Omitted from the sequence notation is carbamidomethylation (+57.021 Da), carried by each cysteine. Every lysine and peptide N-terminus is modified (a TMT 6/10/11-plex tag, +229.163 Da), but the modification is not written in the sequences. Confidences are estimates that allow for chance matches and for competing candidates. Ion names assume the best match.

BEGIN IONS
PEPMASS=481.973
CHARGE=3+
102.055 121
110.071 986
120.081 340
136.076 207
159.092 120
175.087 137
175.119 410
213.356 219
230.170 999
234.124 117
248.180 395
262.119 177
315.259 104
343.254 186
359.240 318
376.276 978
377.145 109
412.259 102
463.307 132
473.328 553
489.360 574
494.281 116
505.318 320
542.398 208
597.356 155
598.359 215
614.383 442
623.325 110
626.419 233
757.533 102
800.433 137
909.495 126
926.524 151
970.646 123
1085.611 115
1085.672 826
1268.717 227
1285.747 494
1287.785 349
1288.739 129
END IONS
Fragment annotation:
mz,ion
175.119,y(1) +R
359.240,y(3) +LA
757.533,b(3) +KGL
970.646,b(5) +VN
1085.672,b(6) +D
230.170,tag ion
Putative peptide: KGLVNDLAR
Match probability: 0.95
PTMs: only the fixed ones
Elemental formula: C58[13C]8H116N16[15N]2O17
Theoretical neutral mass: 1442.8975 Da
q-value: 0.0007
Protein match: E3 ubiquitin-protein ligase HUWE1 (HUWE1, Q7Z6Z7)
Species: Homo sapiens
Stretches of unproven order: K1-L3, V4-N5, L7-A8

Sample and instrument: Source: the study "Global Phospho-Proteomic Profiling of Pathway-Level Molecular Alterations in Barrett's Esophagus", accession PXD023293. Sampled organism(s): Homo sapiens. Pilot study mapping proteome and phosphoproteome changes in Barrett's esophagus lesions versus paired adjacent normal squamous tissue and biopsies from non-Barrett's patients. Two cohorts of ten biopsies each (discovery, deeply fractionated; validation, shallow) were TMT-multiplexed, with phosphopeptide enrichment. Recorded for this sample: material: esophageal biopsy; multiplexed: Barrett's esophagus, paired adjacent normal and non-Barrett's control biopsies. The digest was prepared with trypsin. Acquired on Q Exactive HF-X. Processing: isotope clusters collapsed and converted to charge 1; other peaks left as measured.